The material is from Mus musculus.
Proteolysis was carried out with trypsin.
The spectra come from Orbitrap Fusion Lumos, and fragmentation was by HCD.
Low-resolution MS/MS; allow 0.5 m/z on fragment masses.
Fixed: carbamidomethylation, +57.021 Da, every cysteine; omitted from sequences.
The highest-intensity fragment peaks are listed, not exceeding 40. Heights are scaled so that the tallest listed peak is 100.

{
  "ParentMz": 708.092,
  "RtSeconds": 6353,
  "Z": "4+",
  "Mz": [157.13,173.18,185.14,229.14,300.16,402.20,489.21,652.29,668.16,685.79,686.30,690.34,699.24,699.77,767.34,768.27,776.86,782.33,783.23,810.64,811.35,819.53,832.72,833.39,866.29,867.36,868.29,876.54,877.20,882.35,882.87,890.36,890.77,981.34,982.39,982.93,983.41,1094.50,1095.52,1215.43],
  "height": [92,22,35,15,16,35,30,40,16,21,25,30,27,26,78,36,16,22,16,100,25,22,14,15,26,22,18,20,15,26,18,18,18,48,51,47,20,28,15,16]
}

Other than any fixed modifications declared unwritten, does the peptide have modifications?
Yes, oxidation on M7 and oxidation on M10.

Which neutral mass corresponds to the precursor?
Take the m/z, subtract 1.00728, multiply what remains by 4, and you get 2828.339 Da.

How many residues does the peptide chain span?
26 residues long.

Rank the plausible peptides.
ALDTPVM(ox)VHM(ox)DHVSAVLDVDYSPTGK [firm, 99%]

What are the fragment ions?
a2 157.13
b2 185.14
b3 300.16
y4 402.20
y5 489.21
y6 652.29
y7 767.34
y7 iso1 768.27
y22^3 810.64
y8 866.29
y24^3 882.35
y9 981.34
b18^2 982.39
y10 1094.50
y10 iso1 1095.52
y22^2 1215.43

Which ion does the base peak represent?
The ion y22^3 accounts for m/z 810.64: the last 22 residues (PVMVHMDHVSAVLDVDYSPTGK), charge 3+.

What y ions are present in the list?
y4, y5, y6, y7, y8, y9, y10, y22 and y24.